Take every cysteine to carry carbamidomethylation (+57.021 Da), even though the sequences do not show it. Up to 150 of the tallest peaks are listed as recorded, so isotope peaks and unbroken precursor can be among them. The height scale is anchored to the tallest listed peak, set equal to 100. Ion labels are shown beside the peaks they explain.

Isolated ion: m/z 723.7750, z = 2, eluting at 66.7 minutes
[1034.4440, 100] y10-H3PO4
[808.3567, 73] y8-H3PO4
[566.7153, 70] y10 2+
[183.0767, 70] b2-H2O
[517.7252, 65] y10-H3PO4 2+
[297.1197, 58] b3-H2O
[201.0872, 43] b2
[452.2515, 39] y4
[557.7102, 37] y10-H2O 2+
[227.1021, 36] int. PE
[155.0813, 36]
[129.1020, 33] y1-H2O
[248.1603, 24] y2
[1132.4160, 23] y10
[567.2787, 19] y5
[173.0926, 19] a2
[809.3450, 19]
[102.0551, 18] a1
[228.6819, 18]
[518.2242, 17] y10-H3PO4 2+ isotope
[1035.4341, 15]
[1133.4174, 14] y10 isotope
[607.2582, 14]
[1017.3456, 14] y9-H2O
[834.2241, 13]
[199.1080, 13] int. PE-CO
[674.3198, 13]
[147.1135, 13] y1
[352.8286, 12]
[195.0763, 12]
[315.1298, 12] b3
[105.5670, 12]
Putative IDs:
1) EANPEGS(ph)DDGFTK (99%)
Modifications: phosphorylation on S7; Molecular formula: C56H84N15O28P; Precursor mass error: +0.5 ppm; Intensity explained: 83%; Cleavages seen: 6 of 12; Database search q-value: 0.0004; Protein: RNA exonuclease 4 (CELE_Y17G7B.12, Q9XXI3); Residues: 42-54; Organism: Caenorhabditis elegans; Precursor neutral mass: 1445.535 Da

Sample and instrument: The sample was obtained from Caenorhabditis elegans. Young adult worms sonicated in PTS buffer; biotinylated proteins enriched on streptavidin agarose; reduced, alkylated, trypsin digested, detergent removed, C18 desalted. Experimental condition: material: whole animals, neuronal proteins labelled by TurboID; genotype: pan-neuronal pkc-1(A160E) gain of function; pan-neuronal TurboID; time: young adult; extract: streptavidin-enriched proteins, phosphopeptides. The sample was digested using trypsin. Measured on Q Exactive HF (HCD).